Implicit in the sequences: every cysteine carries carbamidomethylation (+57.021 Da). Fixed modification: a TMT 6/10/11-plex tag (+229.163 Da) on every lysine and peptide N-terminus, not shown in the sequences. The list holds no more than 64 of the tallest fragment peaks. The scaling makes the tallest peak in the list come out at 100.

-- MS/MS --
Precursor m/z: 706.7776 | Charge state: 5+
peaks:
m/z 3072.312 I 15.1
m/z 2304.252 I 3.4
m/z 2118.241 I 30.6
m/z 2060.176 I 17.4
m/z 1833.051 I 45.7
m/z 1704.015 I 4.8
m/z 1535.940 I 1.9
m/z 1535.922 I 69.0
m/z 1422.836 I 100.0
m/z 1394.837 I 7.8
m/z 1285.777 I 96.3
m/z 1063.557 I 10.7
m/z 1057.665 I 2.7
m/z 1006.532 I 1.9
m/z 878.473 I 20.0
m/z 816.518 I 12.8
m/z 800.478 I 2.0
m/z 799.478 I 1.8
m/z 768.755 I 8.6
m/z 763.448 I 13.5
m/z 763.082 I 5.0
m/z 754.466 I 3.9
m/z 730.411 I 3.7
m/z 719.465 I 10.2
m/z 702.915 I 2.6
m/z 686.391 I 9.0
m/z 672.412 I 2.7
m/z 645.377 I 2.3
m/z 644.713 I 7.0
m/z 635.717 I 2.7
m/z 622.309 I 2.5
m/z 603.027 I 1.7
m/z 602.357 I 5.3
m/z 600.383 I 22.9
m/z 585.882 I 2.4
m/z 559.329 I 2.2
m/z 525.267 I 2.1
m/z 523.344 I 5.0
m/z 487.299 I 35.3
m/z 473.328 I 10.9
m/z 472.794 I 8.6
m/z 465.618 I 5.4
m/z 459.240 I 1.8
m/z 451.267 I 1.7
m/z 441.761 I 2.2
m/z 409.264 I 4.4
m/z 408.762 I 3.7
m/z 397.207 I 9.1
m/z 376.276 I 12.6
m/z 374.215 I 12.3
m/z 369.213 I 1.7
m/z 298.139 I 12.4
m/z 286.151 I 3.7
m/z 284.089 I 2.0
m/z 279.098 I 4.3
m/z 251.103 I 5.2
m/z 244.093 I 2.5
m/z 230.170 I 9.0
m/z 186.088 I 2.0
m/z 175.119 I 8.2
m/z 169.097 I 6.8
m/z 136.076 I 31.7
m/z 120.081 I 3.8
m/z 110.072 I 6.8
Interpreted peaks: 1422.836: b8 | 1285.777: b7 | 1535.922: b9 | 1833.051: b12 | 487.299: y4 | 136.076: Imm-Y | 600.383: y5 | 878.473: y7 | 2060.176: b14 | 763.448: y6 | 298.139: int(PAE) | 374.215: y3 | 1063.557: y9 | 397.207: int(PAEV) | 230.170: cleaved tag | 768.755: b16^3 | 472.794: b4^2 | 175.119: y1 | 1394.837: a8 | 644.713: b13^3 | 110.072: Imm-H | 169.097: int(PA) | 251.103: int(DY-28) | 1704.015: b11 | 279.098: int(DY) | 286.151: y2-17 | 730.411: b15^3 | 2304.252: b16 | 1057.665: b5 | 702.915: b8-18^2 | 244.093: int(QD) | 585.882: b6^2 | 525.267: int(PAEVQ) | 186.088: int(GQ) | 1006.532: y8
Call: LEKDILDHLPAEVQEDYGQDYILAQR (prob. 99%)
PTMs: only the fixed ones
Error: +0.3 ppm
Protein match: 17-beta-hydroxysteroid dehydrogenase type 2 (HSD17B2, P37059)
Residues: 279-304
Order taken from the database: L1-D4, P10-A11, A24-Q25

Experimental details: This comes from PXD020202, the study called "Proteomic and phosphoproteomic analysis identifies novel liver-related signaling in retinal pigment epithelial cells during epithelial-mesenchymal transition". The sample was obtained from Homo sapiens. Experimental condition: strain: hiPSC-derived retinal pigment epithelium (from IMR-90 fibroblast iPSCs); material: cells. The protease here was trypsin. These spectra were measured on Q Exactive. Charge deconvolution was applied to those fragments whose charge was readable.